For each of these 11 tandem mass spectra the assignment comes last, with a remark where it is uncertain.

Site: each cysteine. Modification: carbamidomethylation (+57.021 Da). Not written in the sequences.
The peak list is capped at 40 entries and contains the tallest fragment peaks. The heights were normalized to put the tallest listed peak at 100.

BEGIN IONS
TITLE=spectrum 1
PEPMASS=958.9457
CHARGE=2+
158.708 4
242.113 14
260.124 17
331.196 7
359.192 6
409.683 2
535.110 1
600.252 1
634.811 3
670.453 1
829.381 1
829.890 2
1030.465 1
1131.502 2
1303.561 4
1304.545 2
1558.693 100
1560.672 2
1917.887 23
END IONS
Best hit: STAVPSAGDTAPEQDSVER, probability 60%
Fragment ions:
- 242.113: b3-H2O
- 260.124: b3
- 331.196: a4
- 359.192: b4
- 829.381: y16²⁺
- 1030.465: y9
- 1131.502: y10
- 1303.561: y12
- 1558.693: y15

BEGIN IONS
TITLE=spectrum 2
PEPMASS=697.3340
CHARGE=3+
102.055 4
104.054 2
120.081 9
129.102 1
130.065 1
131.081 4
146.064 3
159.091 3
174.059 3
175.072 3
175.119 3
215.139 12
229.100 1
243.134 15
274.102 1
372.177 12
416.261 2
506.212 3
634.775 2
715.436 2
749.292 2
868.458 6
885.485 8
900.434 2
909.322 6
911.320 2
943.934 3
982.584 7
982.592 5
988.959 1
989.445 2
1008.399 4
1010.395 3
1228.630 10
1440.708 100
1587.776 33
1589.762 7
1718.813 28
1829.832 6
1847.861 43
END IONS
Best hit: LEEMFPDEVDTPRDVAAR, probability 99%
Fragment ions:
- 102.055: Imm-E
- 104.054: Imm-M
- 120.081: Imm-F
- 175.119: y1
- 215.139: a2
- 243.134: b2
- 372.177: b3
- 416.261: y4
- 868.458: y8-NH3
- 885.485: y8
- 988.959: y17²⁺
- 1228.630: y11
- 1440.708: y13
- 1587.776: y14
- 1718.813: y15
- 1847.861: y16

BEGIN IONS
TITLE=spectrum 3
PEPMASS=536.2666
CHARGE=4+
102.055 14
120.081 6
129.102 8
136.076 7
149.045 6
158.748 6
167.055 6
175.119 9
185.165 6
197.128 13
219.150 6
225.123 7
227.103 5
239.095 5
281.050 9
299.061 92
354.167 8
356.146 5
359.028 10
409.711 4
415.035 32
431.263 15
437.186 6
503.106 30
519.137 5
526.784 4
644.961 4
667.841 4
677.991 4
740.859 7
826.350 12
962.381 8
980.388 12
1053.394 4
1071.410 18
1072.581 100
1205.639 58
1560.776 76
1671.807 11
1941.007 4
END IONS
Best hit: [-17.0265]-QLEVEPEEPEAENKHKPR, probability 90%
Fragment ions:
- 102.055: Imm-E
- 175.119: y1
- 197.128: a2
- 225.123: b2
- 354.167: b3
- 356.146: int EPE
- 667.841: y11²⁺
- 1205.639: y10
- 1560.776: y13
- 1671.807: y14-H2O

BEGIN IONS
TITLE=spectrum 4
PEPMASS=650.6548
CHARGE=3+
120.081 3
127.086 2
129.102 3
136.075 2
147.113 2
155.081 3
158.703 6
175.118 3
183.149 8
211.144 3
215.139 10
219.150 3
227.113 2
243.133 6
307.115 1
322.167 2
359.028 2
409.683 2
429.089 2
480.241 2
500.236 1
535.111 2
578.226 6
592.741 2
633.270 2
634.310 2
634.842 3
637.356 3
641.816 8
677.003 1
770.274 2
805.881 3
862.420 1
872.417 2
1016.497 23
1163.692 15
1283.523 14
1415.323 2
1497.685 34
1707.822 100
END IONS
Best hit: LEPLYNRYEEPNAWR, probability 90%
Fragment ions:
- 136.075: Imm-Y
- 175.118: y1
- 183.149: int PL-CO
- 211.144: int PL
- 215.139: a2
- 243.133: b2
- 322.167: y5²⁺
- 805.881: y12²⁺
- 1497.685: y11
- 1707.822: y13

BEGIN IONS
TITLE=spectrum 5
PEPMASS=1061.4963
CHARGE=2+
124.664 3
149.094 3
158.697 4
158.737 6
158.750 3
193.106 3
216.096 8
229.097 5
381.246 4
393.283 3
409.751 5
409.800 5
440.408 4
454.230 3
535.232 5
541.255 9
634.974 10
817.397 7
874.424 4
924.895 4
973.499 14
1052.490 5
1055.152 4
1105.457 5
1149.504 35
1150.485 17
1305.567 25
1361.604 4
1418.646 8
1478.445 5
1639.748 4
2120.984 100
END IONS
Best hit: DPLGASYLGVPSDADSSAASNK, probability 60%
Fragment ions:
- 216.096: int GAS
- 454.230: b5
- 541.255: b6
- 817.397: b8
- 874.424: b9
- 973.499: b10
- 1052.490: precursor-H2O²⁺
- 1149.504: y12
- 1305.567: y14
- 1418.646: y15

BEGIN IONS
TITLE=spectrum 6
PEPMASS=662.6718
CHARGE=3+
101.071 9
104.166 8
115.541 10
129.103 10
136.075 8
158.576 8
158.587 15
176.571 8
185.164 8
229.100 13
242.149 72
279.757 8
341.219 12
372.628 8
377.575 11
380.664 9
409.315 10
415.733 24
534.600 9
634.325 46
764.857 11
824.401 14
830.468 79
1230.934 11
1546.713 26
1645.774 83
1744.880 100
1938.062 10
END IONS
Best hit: GALVVEDNDSGVPVEETKK, probability 60%
Fragment ions:
- 101.071: a2
- 129.103: y1-H2O
- 242.149: b3
- 341.219: b4
- 415.733: y7²⁺
- 764.857: y14-H2O²⁺
- 830.468: y7
- 1546.713: y14
- 1645.774: y15
- 1744.880: y16

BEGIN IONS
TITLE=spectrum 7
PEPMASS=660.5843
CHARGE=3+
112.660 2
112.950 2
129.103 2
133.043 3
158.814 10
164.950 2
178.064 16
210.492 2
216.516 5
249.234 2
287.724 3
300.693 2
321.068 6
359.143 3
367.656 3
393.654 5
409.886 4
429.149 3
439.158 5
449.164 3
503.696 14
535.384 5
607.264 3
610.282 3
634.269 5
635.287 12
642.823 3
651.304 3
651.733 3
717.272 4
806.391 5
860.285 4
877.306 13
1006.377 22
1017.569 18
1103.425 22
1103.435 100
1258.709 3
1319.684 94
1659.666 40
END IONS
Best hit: KCCPGNCPPCDQNCGR, probability 90%
Fragment ions:
- 133.043: Imm-C(cam)
- 359.143: b6²⁺
- 439.158: b7²⁺
- 449.164: b3
- 503.696: y8²⁺
- 634.269: y5
- 717.272: b6
- 860.285: b7-NH3
- 877.306: b7
- 1006.377: y8
- 1103.435: y9

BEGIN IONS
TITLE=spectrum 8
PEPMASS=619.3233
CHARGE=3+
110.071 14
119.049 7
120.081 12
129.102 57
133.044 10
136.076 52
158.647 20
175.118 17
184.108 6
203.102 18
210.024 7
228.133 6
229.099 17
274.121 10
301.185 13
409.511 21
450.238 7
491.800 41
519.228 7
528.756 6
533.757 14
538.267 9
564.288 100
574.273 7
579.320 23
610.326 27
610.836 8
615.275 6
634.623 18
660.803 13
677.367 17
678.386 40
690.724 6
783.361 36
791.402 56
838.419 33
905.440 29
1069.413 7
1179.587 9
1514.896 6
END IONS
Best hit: LTHQVVCINNINFQR, probability 99%
Fragment ions:
- 110.071: Imm-H
- 120.081: Imm-F
- 133.044: Imm-C(cam)
- 175.118: y1
- 228.133: int QV
- 274.121: int CI
- 450.238: y3
- 564.288: y4
- 579.320: b5
- 677.367: y5
- 678.386: b6
- 791.402: y6
- 838.419: b7
- 905.440: y7
- 1179.587: b10

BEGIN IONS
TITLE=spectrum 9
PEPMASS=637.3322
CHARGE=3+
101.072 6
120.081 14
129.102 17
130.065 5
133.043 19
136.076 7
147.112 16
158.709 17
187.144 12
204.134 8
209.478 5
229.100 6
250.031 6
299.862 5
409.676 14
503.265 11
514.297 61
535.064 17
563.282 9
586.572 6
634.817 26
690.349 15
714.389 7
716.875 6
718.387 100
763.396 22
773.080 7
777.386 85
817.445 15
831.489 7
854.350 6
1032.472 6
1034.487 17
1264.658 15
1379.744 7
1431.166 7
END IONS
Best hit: YKDGVVTIGCVGFPNVGK, probability 90%
Fragment ions:
- 120.081: Imm-F
- 129.102: y1-H2O
- 133.043: Imm-C(cam)
- 136.076: Imm-Y
- 147.112: y1
- 204.134: y2
- 514.297: y5
- 563.282: b5
- 718.387: y7
- 763.396: b7
- 817.445: y8

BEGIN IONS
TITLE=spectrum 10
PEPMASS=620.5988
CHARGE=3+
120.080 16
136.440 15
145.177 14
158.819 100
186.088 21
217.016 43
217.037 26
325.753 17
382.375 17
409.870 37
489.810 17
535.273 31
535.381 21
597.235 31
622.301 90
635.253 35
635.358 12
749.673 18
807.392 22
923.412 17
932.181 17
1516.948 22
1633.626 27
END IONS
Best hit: ANSEHNGPMDGQSGTETK, probability 60%
Fragment ions:
- 186.088: b2
- 535.273: y5
- 622.301: y6
- 635.253: b6-H2O
- 807.392: y8

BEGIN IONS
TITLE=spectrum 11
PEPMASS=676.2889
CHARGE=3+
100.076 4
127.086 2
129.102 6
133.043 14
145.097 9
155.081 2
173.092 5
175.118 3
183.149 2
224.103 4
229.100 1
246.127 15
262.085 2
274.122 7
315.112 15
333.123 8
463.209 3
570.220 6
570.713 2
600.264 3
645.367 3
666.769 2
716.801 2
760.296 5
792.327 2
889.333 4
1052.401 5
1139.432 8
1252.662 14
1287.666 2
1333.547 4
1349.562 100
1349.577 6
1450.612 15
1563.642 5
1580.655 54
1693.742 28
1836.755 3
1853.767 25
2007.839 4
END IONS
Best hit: VGYYETDNYTM[+15.9949]PSPAM[+15.9949]R, probability 60%
Fragment ions:
- 129.102: a2
- 175.118: y1
- 600.264: y10²⁺
- 1450.612: b12
- 1853.767: y15-NH3

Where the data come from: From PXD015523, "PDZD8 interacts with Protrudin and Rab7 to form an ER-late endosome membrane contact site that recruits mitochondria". Biological source: Homo sapiens. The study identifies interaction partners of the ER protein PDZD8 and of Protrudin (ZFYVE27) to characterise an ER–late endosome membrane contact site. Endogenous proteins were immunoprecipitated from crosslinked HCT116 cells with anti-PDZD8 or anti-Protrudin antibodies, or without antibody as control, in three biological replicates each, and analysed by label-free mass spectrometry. The digest was prepared with trypsin. Spectra from Q Exactive Plus. Processing: isotope clusters collapsed and converted to charge 1; other peaks left as measured.